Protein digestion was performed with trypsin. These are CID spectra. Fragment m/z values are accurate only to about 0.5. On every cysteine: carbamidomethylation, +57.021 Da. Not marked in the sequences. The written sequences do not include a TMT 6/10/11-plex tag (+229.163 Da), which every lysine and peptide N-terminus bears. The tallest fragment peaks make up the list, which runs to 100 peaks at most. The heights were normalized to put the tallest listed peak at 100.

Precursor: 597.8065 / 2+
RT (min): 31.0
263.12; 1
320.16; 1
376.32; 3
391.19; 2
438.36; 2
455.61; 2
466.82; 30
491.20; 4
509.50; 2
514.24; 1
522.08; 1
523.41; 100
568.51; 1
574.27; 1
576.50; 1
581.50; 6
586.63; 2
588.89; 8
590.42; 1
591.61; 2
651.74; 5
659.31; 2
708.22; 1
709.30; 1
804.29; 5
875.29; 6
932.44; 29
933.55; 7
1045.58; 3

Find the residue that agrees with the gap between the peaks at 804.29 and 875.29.
The residue mass of alanine (A) is 71.04, which matches the gap of 71.00.

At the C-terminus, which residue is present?
It is methionine (M).

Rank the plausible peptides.
1. AICTEAGLM [99%]

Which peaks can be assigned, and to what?
y2: 263.12
y3: 320.16
b3: 574.27
p-H2O++: 588.89
b5: 804.29
b6: 875.29
b7: 932.44
b7 iso1: 933.55
b8: 1045.58

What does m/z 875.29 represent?
The signal at m/z 875.29 is annotated b6: the first 6 residues (AICTEA), charge 1+.

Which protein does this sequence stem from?
26S proteasome regulatory subunit 4 (PSMC1, P62191), residues 397 to 405.